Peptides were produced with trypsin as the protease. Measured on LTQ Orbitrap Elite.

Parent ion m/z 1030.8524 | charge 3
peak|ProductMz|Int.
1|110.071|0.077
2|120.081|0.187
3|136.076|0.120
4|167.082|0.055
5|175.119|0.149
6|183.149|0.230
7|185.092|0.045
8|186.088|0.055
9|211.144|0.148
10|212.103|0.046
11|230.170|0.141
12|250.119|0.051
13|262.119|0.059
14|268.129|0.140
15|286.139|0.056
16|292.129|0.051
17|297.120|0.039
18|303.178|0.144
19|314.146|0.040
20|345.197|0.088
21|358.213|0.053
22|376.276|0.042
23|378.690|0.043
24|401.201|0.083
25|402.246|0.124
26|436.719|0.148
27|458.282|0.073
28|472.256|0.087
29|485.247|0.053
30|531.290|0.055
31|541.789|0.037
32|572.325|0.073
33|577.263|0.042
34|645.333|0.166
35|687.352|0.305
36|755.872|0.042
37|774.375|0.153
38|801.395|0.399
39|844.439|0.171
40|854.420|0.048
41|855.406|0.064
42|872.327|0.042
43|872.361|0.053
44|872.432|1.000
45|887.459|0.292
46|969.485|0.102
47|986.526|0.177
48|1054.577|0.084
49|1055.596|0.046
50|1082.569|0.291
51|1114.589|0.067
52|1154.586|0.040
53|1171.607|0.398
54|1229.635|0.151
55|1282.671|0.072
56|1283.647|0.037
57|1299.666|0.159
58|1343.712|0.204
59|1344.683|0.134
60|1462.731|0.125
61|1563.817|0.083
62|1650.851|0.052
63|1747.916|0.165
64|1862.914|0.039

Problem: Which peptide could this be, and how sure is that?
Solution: (+229.16)-DINDNAPIFNPSTYQGQVLENEVGAR
Certainty: 99%

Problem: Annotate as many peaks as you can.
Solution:
mz,ion
175.119,y1
303.178,y3
402.246,y4
531.290,y5
645.333,y6
774.375,y7
887.459,y8
986.526,y9
1114.589,y10
1171.607,y11
1299.666,y12
1462.731,y13
345.197,b1
458.282,b2
572.325,b3
687.352,b4
801.395,b5
872.432,b6
969.485,b7
1082.569,b8
1229.635,b9
378.690,y7-H2O^2
1154.586,y11-NH3
854.420,b6-H2O
855.406,b6-NH3
844.439,a6
1054.577,a8
167.082,PS-H2O internal
183.149,PI-CO internal
185.092,PS internal
186.088,NA internal
211.144,PI internal
212.103,NP internal
262.119,FN internal
268.129,PST-H2O internal
286.139,PST internal
292.129,YQ internal
314.146,QGQ internal
358.213,PIF internal
472.256,PIFN internal
577.263,PSTYQ internal
120.081,F immonium
136.076,Y immonium
230.170,intact tag